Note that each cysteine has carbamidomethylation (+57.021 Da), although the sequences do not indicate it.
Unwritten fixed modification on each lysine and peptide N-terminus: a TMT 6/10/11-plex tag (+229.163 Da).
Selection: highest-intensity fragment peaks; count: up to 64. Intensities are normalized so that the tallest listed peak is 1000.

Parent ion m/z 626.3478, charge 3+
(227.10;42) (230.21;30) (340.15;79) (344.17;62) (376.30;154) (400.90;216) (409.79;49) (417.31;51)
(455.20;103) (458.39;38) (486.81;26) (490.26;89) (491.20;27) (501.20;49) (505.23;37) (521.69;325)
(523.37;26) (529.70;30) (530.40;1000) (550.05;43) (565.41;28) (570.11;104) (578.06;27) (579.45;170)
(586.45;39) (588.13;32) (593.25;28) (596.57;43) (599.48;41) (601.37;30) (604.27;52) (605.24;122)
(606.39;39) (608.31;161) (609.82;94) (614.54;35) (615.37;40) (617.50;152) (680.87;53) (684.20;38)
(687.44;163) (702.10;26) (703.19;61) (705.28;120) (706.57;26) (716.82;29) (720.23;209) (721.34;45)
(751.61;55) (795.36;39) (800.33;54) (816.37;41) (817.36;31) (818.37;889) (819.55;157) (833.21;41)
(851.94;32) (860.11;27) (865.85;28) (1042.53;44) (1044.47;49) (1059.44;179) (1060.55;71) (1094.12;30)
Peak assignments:
m/z 376.30: y(1) +K
m/z 490.26: y(2) +N
m/z 605.24: y(3) +D
m/z 720.23: y(4) +D
m/z 1059.44: y(7) +PEL
m/z 530.40: y(7)^2
m/z 505.23: b(3) +TSS
m/z 604.27: b(4) +V
m/z 705.28: b(5) +T
m/z 818.37: b(6) +I
m/z 409.79: b(6)^2
m/z 1044.47: b(8) +PE
m/z 579.45: b(9)^2 +L
m/z 816.37: y(5)-NH3
m/z 800.33: b(6)-H2O
m/z 400.90: b(6)-H2O^2
m/z 521.69: y(7)-H2O^2 or y(7)-NH3^2
m/z 491.20: y(2) isotope
m/z 606.39: y(3) isotope
m/z 819.55: b(6) isotope
m/z 1060.55: y(7) isotope
ID: TSSVTIPELDDNK, probability 0.99
Formula: C75[13C]8H139N17[15N]2O29
Calculated mass: 1876.0195 Da
Mass error: +1.1 ppm
Explained intensity: 65%
Protein's organism: Homo sapiens
Observed mass: 1876.022 Da
Order not shown by the fragments: T1-S3, P7-E8

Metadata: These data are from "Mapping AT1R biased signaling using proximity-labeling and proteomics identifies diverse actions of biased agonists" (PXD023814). Sample source (organism): Homo sapiens. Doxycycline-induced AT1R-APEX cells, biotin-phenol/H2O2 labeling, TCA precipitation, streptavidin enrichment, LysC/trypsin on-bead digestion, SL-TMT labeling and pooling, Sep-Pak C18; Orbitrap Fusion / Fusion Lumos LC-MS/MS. Recorded for this sample: material: cells (streptavidin-enriched proximity-labeled proteins); genotype: doxycycline-inducible AT1R-APEX overexpression; extract: biotin-streptavidin enrichment; method: TMT multiplexed labeling, Orbitrap. The proteins had been digested by trypsin. Fragmentation | CID. Expect fragment mass errors of up to 0.5 m/z.